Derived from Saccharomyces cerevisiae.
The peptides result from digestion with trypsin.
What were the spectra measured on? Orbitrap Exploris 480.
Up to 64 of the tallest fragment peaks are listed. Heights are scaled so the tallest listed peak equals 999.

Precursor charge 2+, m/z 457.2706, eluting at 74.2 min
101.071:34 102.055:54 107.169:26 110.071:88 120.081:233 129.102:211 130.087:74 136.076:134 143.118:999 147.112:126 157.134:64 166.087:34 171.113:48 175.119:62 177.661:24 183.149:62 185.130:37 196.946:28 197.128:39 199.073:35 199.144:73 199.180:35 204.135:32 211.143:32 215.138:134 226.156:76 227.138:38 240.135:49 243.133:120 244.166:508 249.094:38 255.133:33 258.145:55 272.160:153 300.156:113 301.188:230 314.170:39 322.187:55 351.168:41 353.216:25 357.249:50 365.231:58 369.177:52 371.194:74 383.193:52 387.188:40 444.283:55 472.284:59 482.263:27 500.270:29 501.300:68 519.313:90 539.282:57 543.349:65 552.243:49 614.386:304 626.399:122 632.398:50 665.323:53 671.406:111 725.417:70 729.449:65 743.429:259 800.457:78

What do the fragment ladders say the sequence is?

The precursor at m/z 457.2706, charge 2+, has a neutral mass of 912.527 Da.

y series from the C-terminal end, starting value H2O + H+ (19.018):
y1 147.112: +128.094 = K
y2 244.166: +97.054 = P
y3 357.249: +113.083 = L/I
y4 444.283: +87.034 = S
y5 543.349: +99.066 = V
y6 614.386: +71.037 = A
y7 743.429: +129.043 = E
How far from the last y ion to MH+? 170.10 = L/I with the terminal +57.02

b ladder from the N-terminus, baseline proton = 1.007:
b1 171.113: +170.106 = L/I with the terminal +57.02
b2 300.156: +129.043 = E
b3 371.194: +71.038 = A

The match is [+57.0215]-IEAVSLPK (calculated mass 912.528 Da). The ladders do not distinguish L from I.

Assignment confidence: fairly high, 90%
Ion assignments: 102.055 E immonium, 129.102 y1-H2O, 130.087 y1-NH3, 143.118 a1, 147.112 y1, 171.113 b1, 183.149 LP-CO internal, 211.143 LP internal, 226.156 y2-H2O, 227.138 y2-NH3, 240.135 AVS-H2O internal, 244.166 y2, 258.145 AVS internal, 272.160 a2, 300.156 b2, 357.249 y3, 371.194 b3, 387.188 EAVS internal, 444.283 y4, 539.282 b5-H2O, 543.349 y5, 614.386 y6, 725.417 y7-H2O, 743.429 y7